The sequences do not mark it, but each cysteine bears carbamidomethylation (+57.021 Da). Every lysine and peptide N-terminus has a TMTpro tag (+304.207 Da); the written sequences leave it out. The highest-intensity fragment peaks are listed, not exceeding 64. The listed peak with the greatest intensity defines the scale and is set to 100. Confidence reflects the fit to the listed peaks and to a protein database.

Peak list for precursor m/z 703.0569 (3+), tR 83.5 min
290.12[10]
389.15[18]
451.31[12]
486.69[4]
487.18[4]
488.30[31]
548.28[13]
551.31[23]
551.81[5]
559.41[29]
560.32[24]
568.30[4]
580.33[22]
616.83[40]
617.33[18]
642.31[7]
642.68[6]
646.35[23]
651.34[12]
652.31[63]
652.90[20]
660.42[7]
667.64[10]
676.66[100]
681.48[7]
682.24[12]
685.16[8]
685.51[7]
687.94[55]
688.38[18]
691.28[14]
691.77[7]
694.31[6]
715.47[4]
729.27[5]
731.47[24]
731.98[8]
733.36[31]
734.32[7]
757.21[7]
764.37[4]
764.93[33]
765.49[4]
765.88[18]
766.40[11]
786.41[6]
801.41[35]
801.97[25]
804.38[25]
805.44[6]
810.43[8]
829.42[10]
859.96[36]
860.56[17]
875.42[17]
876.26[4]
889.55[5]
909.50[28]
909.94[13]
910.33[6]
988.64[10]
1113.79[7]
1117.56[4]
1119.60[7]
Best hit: ELLTQTEIAASSAVVDR
Chance of being right: 0.99
Could also be: n/a
PTMs: only the fixed ones | Molecular formula: C84[13C]7H156N22[15N]2O32 | Calculated monoisotopic mass: 2106.1493 Da | Precursor error: -0.2 ppm | Share of listed intensity explained: 51% | Species: Streptomyces formicae | Order not fixed by the main ion series: E1-L3, T4-Q5, S12-A13, D16-R17
Ion assignments:
y2: 290.12
y3: 389.15
y4: 488.30
y11^2 or y5: 559.41
b8^2: 616.83
b3-H2O: 642.31
y6: 646.35
b9^2: 652.31
b3: 660.42
b10^2: 687.94
b11^2: 731.47
y7: 733.36
y7+i: 734.32
y8-H2O: 786.41
b13-H2O^2: 801.41
y8: 804.38
y8+i: 805.44
b13^2: 810.43
b14^2: 859.96
y9: 875.42
y9+i: 876.26
b5: 889.55
b15^2: 909.50
y10: 988.64
y11: 1117.56
b7: 1119.60

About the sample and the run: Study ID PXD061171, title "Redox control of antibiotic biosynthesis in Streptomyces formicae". Taxon: Streptomyces formicae. The sample: material: whole-cell biomass; medium: SFM agar; time: 5 days growth. Proteins were proteolysed with trypsin. Measured on Orbitrap Eclipse (CID). Expect fragment mass errors of up to 0.5 m/z.